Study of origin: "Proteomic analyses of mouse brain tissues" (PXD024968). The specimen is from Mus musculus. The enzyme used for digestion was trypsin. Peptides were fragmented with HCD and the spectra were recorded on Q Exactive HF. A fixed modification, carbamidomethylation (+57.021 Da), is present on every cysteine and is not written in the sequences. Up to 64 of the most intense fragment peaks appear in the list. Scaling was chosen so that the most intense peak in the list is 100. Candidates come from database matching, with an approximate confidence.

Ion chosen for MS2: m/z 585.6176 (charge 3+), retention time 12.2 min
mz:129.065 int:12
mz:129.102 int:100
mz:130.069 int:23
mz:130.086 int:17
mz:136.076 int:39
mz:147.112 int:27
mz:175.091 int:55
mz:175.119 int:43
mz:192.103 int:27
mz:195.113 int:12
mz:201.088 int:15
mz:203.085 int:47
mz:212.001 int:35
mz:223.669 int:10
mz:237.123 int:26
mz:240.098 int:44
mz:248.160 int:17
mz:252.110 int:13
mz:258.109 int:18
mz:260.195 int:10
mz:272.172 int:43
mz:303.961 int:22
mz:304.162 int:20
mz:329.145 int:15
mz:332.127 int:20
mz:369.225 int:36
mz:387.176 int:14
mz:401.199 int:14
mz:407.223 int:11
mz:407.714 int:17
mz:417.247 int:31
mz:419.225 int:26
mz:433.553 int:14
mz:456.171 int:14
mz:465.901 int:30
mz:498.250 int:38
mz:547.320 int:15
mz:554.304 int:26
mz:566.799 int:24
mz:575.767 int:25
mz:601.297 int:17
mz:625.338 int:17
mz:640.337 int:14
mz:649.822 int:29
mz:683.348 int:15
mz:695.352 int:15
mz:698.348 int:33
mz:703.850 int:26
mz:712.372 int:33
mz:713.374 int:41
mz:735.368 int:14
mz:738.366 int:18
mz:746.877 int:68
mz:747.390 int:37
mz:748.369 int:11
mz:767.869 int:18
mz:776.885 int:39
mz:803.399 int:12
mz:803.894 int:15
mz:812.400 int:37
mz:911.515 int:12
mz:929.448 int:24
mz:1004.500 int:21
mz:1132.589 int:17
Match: MAEQYKEQAEKGNTK (near certain)
PTMs: none; Formula: C73H119N21O27S; Calculated mass: 1753.8305 Da; Share of listed intensity explained: 38%; Bonds covered: 10 of 14; Taxon: Mus musculus; Precursor neutral mass: 1753.831 Da; Residues the ladder does not order: Q4-Y5, E7-Q8, A9-E10, G12-N13
Marked peaks:
mz,ion
147.112,y1
248.160,y2
419.225,y4
547.320,y5
747.390,y7
1004.500,y9
1132.589,y10
566.799,y10^2
776.885,y13^2
812.400,y14^2
203.085,b2
332.127,b3
129.102,y1-H2O
130.086,y1-NH3
703.850,y12-NH3^2
767.869,y13-H2O^2
803.399,y14-H2O^2
803.894,y14-NH3^2
175.091,a2
329.145,int(AEQ)
136.076,imm. Y